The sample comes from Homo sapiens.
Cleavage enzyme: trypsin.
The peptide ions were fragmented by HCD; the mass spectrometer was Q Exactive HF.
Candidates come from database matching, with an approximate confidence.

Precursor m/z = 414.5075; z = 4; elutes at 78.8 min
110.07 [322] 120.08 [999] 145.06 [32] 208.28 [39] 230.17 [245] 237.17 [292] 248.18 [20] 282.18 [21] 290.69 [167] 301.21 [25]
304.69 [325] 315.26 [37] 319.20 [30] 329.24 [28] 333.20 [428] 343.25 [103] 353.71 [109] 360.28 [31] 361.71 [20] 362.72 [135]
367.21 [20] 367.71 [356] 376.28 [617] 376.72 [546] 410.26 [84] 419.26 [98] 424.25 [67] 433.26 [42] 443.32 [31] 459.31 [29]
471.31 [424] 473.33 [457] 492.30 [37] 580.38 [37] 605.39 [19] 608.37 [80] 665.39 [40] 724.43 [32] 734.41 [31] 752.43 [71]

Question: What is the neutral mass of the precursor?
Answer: Mass (neutral) 1654.001 Da, computed as (m/z − 1.00728) × 4.

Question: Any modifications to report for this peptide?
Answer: Yes. Present: a TMT 6/10/11-plex tag on the N-terminus and a TMT 6/10/11-plex tag on K11.

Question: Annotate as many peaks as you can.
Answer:
ion	m/z
y1	376.28
y2	473.33
y2++	237.17
b1	343.25
b2	471.31
b3	608.37
b3++	304.69
b4	665.39
b4++	333.20
b5	752.43
b5++	376.72
b6++	433.26
b5-H2O	734.41
b5-H2O++	367.71
b6-H2O++	424.25
a1	315.26
a2	443.32
a3	580.38
a5	724.43
GS internal	145.06
imm(H)	110.07
imm(F)	120.08
intact tag	230.17

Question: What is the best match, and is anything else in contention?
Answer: [+229.1629]-LQHGSILGFPK[+229.1629] (99%)

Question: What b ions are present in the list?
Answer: b1, b2, b3, b4, b5 and b6.

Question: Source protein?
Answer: Glutamate dehydrogenase 2, mitochondrial (GLUD2, P49448), residues 353 to 363 (other genes whose proteins hold it: 1).

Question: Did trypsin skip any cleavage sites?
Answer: None were missed.